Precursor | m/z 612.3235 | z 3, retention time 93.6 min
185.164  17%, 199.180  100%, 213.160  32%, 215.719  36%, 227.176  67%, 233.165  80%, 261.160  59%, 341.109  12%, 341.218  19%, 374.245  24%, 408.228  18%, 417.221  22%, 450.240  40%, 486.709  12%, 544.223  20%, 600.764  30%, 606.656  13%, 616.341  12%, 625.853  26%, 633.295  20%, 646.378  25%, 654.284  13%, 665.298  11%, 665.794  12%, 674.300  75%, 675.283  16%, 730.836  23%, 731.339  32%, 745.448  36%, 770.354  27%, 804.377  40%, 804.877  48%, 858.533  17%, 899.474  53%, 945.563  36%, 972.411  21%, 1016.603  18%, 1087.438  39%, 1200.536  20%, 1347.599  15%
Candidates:
  QNDQVSFASLVEELKK (0.90)
PTMs: none
Chemical formula: C80H131N21O28
Theoretical neutral mass: 1833.9472 Da
Mass error: +0.8 ppm
Share of listed intensity explained: 15%
Bond coverage: 6 of 15
Protein: Kinectin 1 (KTN1, A0AAA9SFW6)
Protein positions: 786-801
Species: Bos taurus
Measured neutral mass: 1833.949 Da
Annotated peaks: y5 (646.378), y6 (745.448), y7 (858.533), y8 (945.563), y9 (1016.603), y11(2+) (625.853), b3-17 (341.109), b6-18 (654.284)
Further peaks fit a co-eluting peptide: ILFIFIDSDHTDNQR (3+, m/z 611.98): b2 (227.176), b3 (374.245), y3 (417.221), y5 (633.295), y6 (770.354), y8 (972.411), y9 (1087.438), y11 (1347.599)

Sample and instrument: The sample was obtained from Bos taurus. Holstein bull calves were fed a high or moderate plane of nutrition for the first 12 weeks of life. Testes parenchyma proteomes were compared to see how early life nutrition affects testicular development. The protease used was trypsin. Recorded with HCD fragmentation (instrument: Q Exactive).